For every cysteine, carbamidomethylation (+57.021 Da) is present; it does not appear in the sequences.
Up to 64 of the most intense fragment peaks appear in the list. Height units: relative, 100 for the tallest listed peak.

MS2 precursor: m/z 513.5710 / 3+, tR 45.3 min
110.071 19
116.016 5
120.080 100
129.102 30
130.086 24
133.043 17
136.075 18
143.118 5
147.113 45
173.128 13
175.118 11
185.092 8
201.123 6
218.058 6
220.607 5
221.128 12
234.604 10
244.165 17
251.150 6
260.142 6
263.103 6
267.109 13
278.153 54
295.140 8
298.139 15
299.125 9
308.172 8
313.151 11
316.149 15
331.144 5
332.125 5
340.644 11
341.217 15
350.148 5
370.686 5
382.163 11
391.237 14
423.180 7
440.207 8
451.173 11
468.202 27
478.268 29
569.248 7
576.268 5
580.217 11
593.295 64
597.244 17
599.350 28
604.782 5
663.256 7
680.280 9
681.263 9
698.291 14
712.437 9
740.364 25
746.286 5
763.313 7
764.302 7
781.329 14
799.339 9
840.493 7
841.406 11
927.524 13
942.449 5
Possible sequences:
  CGIHETTFN[Deamidated]SIMK: 0.99
PTMs: deamidation on N9
Molecular formula: C65H103N17O22S2
Precursor error: +0.4 ppm
Share of listed intensity explained: 72%
Bonds covered: 11 of 12
Order not fixed by the main ion series: C1-G2
Fragment assignments: 110.07 -> immonium H, 120.08 -> immonium F, 129.10 -> y1-H2O+, 130.09 -> y1-NH3+, 133.04 -> a1+, 147.11 -> y1+, 173.13 -> int(SI-CO), 201.12 -> int(SI), 218.06 -> b2+, 234.60 -> b4++, 251.15 -> int(IH), 260.14 -> y2-H2O+, 263.10 -> int(FN[Deamidated]), 267.11 -> int(HE), 278.15 -> y2+, 298.14 -> int(N[Deamidated]SI-H2O), 299.13 -> b5++, 308.17 -> int(GIH), 316.15 -> int(N[Deamidated]SI), 331.14 -> b3+, 340.64 -> b6-H2O++, 370.69 -> y6++, 391.24 -> y3+, 440.21 -> a4+, 468.20 -> b4+, 478.27 -> y4+, 569.25 -> a5+, 576.27 -> y5-NH3+, 593.30 -> y5+, 597.24 -> b5+, 604.78 -> y10++, 680.28 -> b6-H2O+, 698.29 -> b6+, 740.36 -> y6+, 781.33 -> b7-H2O+, 799.34 -> b7+, 841.41 -> y7+

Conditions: The sample was obtained from Homo sapiens. The sample: clinical group: histologically normal; time: adult; material: B cells; extract: basic reversed-phase peptide fractionation; method: basic reversed-phase fractionation, LTQ Orbitrap Elite; fraction: 07. Fragmented by HCD.